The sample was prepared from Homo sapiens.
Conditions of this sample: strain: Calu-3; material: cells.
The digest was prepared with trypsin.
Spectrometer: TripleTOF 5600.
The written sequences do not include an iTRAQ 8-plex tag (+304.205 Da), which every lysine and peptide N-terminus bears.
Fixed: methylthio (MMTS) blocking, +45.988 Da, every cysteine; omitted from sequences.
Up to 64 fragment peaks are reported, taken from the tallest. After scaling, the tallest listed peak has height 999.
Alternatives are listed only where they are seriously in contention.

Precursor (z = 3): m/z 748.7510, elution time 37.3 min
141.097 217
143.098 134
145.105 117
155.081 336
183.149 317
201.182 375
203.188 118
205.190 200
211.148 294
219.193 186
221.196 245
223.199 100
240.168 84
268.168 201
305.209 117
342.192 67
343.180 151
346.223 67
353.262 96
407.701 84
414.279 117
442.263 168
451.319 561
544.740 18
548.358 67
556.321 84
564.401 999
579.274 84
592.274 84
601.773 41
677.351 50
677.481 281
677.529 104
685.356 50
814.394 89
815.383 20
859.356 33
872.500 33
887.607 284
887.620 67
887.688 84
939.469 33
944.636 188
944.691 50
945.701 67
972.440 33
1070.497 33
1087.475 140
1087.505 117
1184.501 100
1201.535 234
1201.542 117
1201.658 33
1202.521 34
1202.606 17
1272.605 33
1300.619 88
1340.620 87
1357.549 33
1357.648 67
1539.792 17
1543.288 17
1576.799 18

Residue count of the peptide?
Number of residues: 15.

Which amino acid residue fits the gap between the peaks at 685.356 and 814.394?
The distance between the peaks is 129.038, which fits the residue mass of glutamate (E), 129.043.

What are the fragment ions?
ion	m/z
y1 +K	451.32
y2 +I	564.40
y3 +I	677.48
y5 +PL	887.62
y6 +G	944.64
b2 +HN	556.32
b3 +E	685.36
b3++	343.18
b4 +E	814.39
b4++	407.70
b7 +TGD	1087.51
b8 +N	1201.54
b9 +V	1300.62
b10 +G	1357.65
b8-NH3	1184.50
b8-H2O++	592.27
b10-NH3	1340.62
a1	414.28
a9	1272.61

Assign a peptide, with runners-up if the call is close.
HNEETGDNVGPLIIK (prob. 0.99)

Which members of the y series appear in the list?
y1, y2, y3, y5 and y6.

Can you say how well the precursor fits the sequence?
The m/z should be 748.7530 in theory, so the error is -2.6 ppm.

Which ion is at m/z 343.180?
m/z 343.180 is identified as b3++, representing the first 3 residues (HNE), charge 2+.